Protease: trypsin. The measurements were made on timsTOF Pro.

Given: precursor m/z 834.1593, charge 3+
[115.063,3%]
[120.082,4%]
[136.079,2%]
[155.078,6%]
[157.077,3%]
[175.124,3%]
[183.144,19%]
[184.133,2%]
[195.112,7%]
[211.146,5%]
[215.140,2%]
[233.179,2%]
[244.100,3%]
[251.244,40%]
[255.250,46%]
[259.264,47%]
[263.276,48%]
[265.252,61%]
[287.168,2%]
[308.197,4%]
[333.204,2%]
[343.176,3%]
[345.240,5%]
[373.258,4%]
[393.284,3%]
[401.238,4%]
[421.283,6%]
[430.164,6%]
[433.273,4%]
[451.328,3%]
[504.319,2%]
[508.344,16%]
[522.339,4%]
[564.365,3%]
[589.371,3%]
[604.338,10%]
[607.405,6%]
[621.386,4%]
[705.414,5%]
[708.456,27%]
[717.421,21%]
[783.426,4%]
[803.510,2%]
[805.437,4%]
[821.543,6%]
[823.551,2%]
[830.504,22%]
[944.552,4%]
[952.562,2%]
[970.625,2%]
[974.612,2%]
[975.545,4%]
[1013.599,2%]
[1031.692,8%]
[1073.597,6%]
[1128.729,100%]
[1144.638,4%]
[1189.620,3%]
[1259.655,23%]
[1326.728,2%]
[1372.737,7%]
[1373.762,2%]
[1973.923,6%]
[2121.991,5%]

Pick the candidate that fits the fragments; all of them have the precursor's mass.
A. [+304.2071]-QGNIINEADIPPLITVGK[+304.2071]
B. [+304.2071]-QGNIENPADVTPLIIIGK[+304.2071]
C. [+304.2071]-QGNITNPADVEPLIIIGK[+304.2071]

Choice A, [+304.2071]-QGNIINEADIPPLITVGK[+304.2071].

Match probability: 99%
Fragment assignments:
* 451.328 = y1
* 508.344 = y2
* 607.405 = y3
* 708.456 = y4
* 821.543 = y5
* 1031.692 = y7
* 1128.729 = y8
* 433.273 = b1
* 604.338 = b3
* 717.421 = b4
* 830.504 = b5
* 944.552 = b6
* 1073.597 = b7
* 1144.638 = b8
* 1259.655 = b9
* 1372.737 = b10
* 308.197 = int IPP
* 421.283 = int IPPL